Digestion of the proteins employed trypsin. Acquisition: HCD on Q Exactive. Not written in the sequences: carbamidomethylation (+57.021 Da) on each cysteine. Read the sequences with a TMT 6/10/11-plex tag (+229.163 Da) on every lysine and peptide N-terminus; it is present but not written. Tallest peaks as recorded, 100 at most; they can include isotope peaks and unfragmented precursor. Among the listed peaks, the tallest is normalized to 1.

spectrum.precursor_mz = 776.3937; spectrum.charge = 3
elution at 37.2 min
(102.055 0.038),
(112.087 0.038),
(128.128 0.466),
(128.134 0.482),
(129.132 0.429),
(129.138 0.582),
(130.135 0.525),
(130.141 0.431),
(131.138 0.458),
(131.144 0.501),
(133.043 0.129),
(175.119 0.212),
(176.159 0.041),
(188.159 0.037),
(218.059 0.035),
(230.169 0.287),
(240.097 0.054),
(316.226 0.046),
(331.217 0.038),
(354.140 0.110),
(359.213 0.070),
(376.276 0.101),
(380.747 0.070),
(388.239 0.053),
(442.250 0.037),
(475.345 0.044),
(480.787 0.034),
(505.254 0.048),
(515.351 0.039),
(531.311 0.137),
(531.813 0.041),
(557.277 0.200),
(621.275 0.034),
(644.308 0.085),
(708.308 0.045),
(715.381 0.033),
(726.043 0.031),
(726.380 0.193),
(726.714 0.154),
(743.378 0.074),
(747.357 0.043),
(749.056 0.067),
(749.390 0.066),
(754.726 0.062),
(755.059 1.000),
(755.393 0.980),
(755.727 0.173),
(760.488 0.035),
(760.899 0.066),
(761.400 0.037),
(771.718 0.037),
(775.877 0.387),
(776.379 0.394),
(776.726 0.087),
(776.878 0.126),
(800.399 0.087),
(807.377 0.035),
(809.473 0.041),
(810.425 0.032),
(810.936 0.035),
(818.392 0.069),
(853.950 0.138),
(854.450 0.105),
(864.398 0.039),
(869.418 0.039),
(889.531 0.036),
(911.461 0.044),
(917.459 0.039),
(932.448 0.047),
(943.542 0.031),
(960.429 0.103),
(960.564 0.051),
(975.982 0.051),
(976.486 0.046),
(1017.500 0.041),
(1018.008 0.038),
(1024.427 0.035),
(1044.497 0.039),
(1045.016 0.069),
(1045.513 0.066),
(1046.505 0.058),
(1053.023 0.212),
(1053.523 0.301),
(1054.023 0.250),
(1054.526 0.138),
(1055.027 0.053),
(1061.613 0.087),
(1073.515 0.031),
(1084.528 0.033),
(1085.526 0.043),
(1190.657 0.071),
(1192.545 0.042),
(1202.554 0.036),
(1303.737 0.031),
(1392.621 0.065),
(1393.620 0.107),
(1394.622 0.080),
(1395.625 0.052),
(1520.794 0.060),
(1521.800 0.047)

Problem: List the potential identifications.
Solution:
* M(+15.99)EDSVGCLETAEEVKR (99%)

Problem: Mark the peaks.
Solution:
102.06,immonium E
112.09,immonium R-NH3
128.13,reporter ion
128.13,reporter ion
129.13,reporter ion
129.14,reporter ion
130.14,reporter ion
130.14,reporter ion
131.14,reporter ion
131.14,reporter ion
133.04,immonium C(cam)
175.12,y1
230.17,cleaved tag
316.23,y3^2+
380.75,y4^2+
442.25,b2-CH4SO
480.79,y6^2+
515.35,y2-NH3
531.31,y7^2+
531.81,y7^2+ M+1
557.28,b3-CH4SO
621.28,b3
644.31,b4-CH4SO
708.31,b4
743.38,b5-CH4SO
755.06,precursor-CH4SO^3+
755.39,precursor-CH4SO^3+ M+1
755.73,precursor-CH4SO^3+ M+2
760.49,y4
760.90,y11^2+
761.40,y11^2+ M+1
800.40,b6-CH4SO
807.38,b5
853.95,y13^2+
854.45,y13^2+ M+1
864.40,b6
889.53,y5
911.46,y14^2+
943.54,y6-NH3
960.43,b7-CH4SO
960.56,y6
975.98,y15^2+
976.49,y15^2+ M+1
1024.43,b7
1061.61,y7
1073.52,b8-CH4SO
1190.66,y8
1202.55,b9-CH4SO
1303.74,y9
1520.79,y11
1521.80,y11 M+1

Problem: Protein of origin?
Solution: Myosin-9 (MYH9, P35579), residues 1373 to 1388.